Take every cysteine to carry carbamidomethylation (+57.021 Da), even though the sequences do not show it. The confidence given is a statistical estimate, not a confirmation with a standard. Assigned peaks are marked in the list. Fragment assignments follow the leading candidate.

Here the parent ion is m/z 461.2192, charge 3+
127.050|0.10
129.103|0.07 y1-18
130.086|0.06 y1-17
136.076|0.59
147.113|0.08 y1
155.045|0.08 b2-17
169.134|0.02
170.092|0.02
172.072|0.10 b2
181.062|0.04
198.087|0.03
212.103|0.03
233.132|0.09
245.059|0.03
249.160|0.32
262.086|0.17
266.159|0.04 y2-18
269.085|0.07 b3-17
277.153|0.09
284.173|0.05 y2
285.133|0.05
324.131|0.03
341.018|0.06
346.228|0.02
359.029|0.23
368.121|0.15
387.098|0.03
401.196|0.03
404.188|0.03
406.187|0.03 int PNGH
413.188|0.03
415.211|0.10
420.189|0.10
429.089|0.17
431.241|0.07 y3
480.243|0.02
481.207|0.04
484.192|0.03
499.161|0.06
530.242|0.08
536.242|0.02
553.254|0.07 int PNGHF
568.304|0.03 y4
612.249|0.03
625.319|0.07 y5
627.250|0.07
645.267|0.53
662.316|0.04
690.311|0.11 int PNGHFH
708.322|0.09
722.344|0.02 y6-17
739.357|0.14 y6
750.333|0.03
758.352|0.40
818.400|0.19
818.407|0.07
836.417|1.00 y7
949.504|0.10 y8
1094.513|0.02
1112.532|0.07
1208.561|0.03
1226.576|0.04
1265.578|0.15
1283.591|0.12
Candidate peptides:
1. GNNM(ox)IPNGHFHK: 99%
Modified residues: oxidation on M4 | Elemental formula: C59H88N20O17S | Calculated mass: 1380.6357 Da | Explained intensity: 32% | Cleavages seen: 9 of 11 | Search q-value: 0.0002 | Observed mass: 1380.636 Da | Residues whose order the peaks leave open: G1-N2, N3-M4

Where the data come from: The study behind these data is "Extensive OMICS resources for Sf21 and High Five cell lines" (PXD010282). Organisms in this study: Spodoptera frugiperda and Trichoplusia ni. The sample: strain: High Five; material: cells; extract: tryptic peptides, high pH reversed-phase prefractionated; method: MaxQuant Andromeda peak list, HCD FTMS. The enzyme used for digestion was trypsin. These are deconvoluted peaks, so an ion of higher charge, the precursor included, can appear at its 1+ m/z.